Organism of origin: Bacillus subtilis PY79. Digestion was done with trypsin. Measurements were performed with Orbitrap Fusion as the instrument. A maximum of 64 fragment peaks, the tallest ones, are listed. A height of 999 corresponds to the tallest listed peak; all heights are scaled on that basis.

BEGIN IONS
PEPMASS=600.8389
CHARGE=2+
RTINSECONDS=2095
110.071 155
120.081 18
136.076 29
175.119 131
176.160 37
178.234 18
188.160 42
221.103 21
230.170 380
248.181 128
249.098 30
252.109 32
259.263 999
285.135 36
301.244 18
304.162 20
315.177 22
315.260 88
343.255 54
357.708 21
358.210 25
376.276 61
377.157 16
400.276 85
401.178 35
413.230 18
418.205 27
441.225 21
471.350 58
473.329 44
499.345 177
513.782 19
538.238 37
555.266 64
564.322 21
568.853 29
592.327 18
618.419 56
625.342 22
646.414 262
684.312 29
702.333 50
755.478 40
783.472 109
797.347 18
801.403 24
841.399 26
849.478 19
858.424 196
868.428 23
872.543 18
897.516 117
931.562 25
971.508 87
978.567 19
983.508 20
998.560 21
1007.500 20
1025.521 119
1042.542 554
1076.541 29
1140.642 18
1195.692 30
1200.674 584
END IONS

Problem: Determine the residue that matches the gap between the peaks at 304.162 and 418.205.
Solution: The interval measures 114.043 and matches asparagine (N), residue mass 114.043.

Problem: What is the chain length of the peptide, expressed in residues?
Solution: The peptide has 8 residues.

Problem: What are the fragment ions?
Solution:
- 175.119: y1
- 304.162: y2
- 418.205: y3
- 555.266: y4
- 702.333: y5
- 801.403: y6
- 858.424: y7
- 343.255: b1
- 400.276: b2
- 499.345: b3
- 646.414: b4
- 783.472: b5
- 897.516: b6
- 513.782: b7 2+
- 401.178: y3-NH3
- 538.238: y4-NH3
- 841.399: y7-NH3
- 315.260: a1
- 471.350: a3
- 618.419: a4
- 755.478: a5
- 592.327: prec-NH3 2+
- 1200.674: prec
- 441.225: internal-GVFH
- 110.071: Imm-H
- 120.081: Imm-F
- 230.170: intact tag

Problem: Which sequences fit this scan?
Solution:
1. [+229.1629]-IGVFHNER	99%